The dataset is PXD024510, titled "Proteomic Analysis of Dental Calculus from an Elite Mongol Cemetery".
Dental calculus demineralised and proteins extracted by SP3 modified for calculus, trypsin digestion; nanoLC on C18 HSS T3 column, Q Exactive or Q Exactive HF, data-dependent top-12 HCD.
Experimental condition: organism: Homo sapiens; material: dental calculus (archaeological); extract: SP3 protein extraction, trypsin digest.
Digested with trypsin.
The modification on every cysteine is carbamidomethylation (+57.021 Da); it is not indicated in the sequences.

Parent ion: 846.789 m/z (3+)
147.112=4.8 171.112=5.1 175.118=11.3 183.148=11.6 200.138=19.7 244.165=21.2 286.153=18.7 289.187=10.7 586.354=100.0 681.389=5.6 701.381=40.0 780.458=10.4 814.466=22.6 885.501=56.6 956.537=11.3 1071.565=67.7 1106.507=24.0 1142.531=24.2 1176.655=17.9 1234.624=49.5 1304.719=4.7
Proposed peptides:
1. AKAPELAVEGPIQYDAAIDPTVAAK (high)
Modifications: none
Molecular formula: C114H184N28O37
Calculated mass: 2537.3377 Da
Matched intensity: 79%
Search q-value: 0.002
Order not shown by the fragments: A1-K2, A3-A7, E9-I12, P20-V22
Ions assigned:
586.354 y6
1071.565 y11
885.501 y9
1234.624 y12
701.381 y7
814.466 y8
200.138 b2
1176.655 b12
956.537 y10
289.187 y3
780.458 b8
681.389 b7
171.112 internal AV
147.112 y1
1304.719 b13